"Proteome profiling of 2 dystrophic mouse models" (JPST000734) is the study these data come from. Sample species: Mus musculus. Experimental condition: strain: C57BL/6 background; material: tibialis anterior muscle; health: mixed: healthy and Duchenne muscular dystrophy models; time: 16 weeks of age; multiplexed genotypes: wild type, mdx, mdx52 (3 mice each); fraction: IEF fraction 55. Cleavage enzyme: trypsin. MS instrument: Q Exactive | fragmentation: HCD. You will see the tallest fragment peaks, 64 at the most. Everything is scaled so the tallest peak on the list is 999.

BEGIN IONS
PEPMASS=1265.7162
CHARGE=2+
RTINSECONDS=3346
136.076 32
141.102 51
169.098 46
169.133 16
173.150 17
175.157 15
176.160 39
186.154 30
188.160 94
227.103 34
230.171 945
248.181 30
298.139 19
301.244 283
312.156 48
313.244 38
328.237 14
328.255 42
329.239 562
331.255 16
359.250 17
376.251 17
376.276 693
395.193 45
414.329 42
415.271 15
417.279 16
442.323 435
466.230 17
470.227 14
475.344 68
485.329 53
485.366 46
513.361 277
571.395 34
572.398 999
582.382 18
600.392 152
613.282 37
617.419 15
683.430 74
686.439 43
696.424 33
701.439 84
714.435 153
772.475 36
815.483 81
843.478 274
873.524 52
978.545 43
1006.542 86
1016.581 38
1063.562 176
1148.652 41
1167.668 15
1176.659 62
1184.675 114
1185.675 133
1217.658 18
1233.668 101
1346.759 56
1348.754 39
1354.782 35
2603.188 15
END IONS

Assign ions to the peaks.
y3+	572.40
cleaved tag	230.17
y1+	376.28
b1+	329.24
b2+	442.32
a1+	301.24
b3+	513.36
b6+	843.48
b8+	1063.56
b5+	714.44
b4+	600.39
y9+ M+1	1185.68
y9+	1184.68
b10+	1233.67
b7+	1006.54
y4+	701.44
a6+	815.48
y4-H2O+	683.43
y2+	475.34
b11+	1346.76
y6+	873.52
internal-PA-CO	141.10
internal-PAE[Methyl]	312.16
a3+	485.37
internal-PA	169.10
a7+	978.55
a5+	686.44
a2+	414.33
y7+	1016.58
internal-PAE[Methyl]TAE	613.28
y5+	772.48
y11+	1354.78
internal-EP	227.10
b5-H2O+	696.42
imm Y	136.08
internal-AEP	298.14
b4-H2O+	582.38
y1-NH3+	359.25

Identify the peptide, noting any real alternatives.
[TMT6plex]-VLASNEYGIGLPAE[Methyl]TAEPVK[TMT6plex] [90%]

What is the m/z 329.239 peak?
The ion at m/z 329.239 is b1+, corresponding to the first residue (V), charge 1+.